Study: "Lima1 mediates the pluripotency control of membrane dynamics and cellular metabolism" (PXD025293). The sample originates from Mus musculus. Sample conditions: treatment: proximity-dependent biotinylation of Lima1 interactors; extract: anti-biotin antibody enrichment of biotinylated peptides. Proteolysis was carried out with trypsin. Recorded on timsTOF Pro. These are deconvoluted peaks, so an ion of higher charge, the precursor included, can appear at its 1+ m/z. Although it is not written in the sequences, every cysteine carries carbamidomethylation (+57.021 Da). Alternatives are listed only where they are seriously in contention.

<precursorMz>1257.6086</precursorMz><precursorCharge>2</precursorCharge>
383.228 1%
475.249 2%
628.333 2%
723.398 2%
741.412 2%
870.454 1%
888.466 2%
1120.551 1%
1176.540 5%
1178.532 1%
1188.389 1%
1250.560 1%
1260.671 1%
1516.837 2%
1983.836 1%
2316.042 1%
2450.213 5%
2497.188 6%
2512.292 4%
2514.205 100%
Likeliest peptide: LSTVSGTLESYSLPFM(ox)FYNDVK [uncertain, 60%]
Fragment matches: {"b4-H2O": 383.228, "y4": 475.249, "b7-H2O": 628.333, "b8-H2O": 741.412, "b9-H2O": 870.454, "b9": 888.466, "b11-H2O": 1120.551, "y9": 1176.540, "prec": 2514.205}